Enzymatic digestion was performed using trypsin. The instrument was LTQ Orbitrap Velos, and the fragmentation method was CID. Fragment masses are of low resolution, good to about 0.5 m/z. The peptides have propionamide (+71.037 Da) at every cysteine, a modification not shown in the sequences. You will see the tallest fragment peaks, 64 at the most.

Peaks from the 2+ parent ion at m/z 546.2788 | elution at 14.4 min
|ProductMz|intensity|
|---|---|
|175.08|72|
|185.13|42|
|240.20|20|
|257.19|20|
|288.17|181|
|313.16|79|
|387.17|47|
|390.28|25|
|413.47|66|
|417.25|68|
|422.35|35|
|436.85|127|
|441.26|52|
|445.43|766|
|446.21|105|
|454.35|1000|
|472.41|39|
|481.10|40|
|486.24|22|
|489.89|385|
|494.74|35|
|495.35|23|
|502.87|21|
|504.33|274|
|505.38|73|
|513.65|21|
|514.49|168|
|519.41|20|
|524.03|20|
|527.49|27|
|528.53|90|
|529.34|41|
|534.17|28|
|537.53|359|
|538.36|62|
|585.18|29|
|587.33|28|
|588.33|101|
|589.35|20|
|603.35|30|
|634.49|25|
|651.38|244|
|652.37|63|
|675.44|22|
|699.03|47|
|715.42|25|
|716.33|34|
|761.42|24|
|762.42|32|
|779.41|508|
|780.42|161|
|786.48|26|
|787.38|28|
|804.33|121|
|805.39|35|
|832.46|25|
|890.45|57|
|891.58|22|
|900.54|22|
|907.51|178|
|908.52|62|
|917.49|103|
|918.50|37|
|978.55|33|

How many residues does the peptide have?
The peptide is 9 residues long.

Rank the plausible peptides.
LAQQM[Oxidation]SEIR
Estimated confidence: high, 99%
Next best: nothing close

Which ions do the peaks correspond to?
y1 175.08, y2 288.17, y3 417.25, y4 504.33, y5 651.38, y6 779.41, y6^2 390.28, y7 907.51, y7^2 454.35, y8 978.55, y8^2 489.89, b2 185.13, b3 313.16, b4 441.26, b5 588.33, b6 675.44, b7 804.33, b8 917.49, y4-H2O 486.24, y6-H2O 761.42, y6-NH3 762.42, y7-NH3 890.45, y7-H2O^2 445.43, b7-H2O 786.48, b7-NH3 787.38, b8-NH3 900.54, prec-H2O^2 537.53, y4 13C 505.38, b5 13C 589.35, y5 13C 652.37, y6 13C 780.42, b7 13C 805.39, y7-NH3 13C 891.58, y7 13C 908.52, b8 13C 918.50

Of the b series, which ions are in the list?
b2, b3, b4, b5, b6, b7 and b8.

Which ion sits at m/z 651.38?
The ion y5 accounts for m/z 651.38: the last 5 residues (MSEIR), charge 1+.